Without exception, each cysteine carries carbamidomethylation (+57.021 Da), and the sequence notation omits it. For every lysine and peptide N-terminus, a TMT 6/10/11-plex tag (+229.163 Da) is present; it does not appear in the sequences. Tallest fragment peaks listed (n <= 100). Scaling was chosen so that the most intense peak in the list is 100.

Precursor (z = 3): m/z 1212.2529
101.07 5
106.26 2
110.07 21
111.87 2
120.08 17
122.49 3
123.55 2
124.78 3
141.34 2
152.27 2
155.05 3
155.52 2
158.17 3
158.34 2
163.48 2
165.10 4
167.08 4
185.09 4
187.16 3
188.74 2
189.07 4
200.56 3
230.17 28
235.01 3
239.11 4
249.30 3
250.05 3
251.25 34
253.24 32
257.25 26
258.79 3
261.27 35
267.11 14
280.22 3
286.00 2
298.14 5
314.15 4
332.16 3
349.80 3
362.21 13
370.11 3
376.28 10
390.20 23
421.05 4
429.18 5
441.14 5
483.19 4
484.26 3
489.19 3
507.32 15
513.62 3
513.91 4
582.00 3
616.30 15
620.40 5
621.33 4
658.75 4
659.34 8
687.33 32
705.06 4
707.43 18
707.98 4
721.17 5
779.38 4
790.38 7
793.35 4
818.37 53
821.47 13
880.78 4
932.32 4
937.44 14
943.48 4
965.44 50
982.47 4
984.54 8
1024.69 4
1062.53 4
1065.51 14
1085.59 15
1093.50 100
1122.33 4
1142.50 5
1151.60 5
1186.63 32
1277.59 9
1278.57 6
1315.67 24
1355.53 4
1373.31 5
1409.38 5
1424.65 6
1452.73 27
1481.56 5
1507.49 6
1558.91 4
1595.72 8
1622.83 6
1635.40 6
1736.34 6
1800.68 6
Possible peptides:
1) CPEAMFQPSFLGMESAGLHETTYNSIMK | firm
Precursor mass error: -0.4 ppm
Explained intensity: 65%
Backbone bonds with an ion: 19 of 27
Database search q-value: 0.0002
Protein: Actin beta/gamma 1 (MGAL_10B046341, A0A8B6ERS1)
Precursor neutral mass: 3633.737 Da
Residues the ladder does not order: P2-E3, P8-S9, L11-A16, G17-L18
Peaks accounted for:
1093.50 → b7
818.37 → b5
965.44 → b6
1186.63 → y8
687.33 → b4
230.17 → tag ion
1452.73 → y10
1315.67 → y9
390.20 → b1
110.07 → imm H
707.43 → y4
120.08 → imm F
507.32 → y2
616.30 → b3
1085.59 → y7
267.11 → internal-HE
1065.51 → a7
937.44 → a6
821.47 → y5
362.21 → a1
376.28 → y1
1277.59 → b9
984.54 → y6
659.34 → a4
790.38 → a5
1424.65 → b10
1622.83 → y12
101.07 → imm Q
298.14 → internal-PEA
620.40 → y3
429.18 → internal-PEAM
239.11 → internal-HE-CO
185.09 → internal-PS
189.07 → internal-GM
314.15 → internal-PSF-H2O
167.08 → internal-PS-H2O
484.26 → y6-NH3++
332.16 → internal-PSF

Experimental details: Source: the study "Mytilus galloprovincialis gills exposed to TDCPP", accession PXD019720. The sample under study is from Mytilus galloprovincialis. Sample conditions: run type: fraction series; material: gills; mixed conditions: control, solvent control (acetone) and TDCPP 10 µg/L at 7 and 28 days; extract: high pH reversed-phase peptide fraction; fraction: fraction 7. Digestion enzyme: trypsin. These spectra were measured on LTQ Orbitrap Elite.